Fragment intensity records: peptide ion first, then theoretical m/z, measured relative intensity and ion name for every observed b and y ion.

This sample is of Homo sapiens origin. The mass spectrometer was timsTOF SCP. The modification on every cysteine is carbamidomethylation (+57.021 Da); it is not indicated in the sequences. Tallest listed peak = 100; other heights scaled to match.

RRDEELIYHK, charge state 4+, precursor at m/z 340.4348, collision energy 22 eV
279.143: 96.48 = b4++
284.172: 70.41 = y2
313.210: 69.73 = b2
343.664: 100.00 = b5++
447.235: 53.52 = y3
799.406: 48.58 = b6

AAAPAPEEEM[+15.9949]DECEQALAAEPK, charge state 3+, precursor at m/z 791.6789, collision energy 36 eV
244.166: 45.63 = y2
373.208: 50.34 = y3
382.208: 90.62 = b5
444.245: 63.77 = y4
515.282: 61.08 = y5
558.771: 81.88 = y10++
628.366: 100.00 = y6
699.404: 47.66 = y7
827.462: 6.04 = y8
866.389: 46.97 = b9
947.888: 55.03 = y16++
956.505: 38.92 = y9
1080.459: 42.29 = y19++
1116.535: 36.91 = y10
1360.605: 28.86 = y12

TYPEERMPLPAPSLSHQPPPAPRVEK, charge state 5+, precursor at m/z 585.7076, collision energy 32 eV
398.737: 91.99 = y7++
447.264: 93.41 = y8++
495.790: 69.34 = y9++
531.325: 27.73 = y4
628.349: 46.70 = y11++
628.378: 71.53 = y5
671.865: 90.53 = y12++
796.468: 100.00 = y7
820.449: 72.27 = y15++
835.416: 6.57 = b15++
855.968: 70.80 = y16++
893.520: 58.40 = y8
904.494: 100.00 = y17++
990.573: 47.44 = y9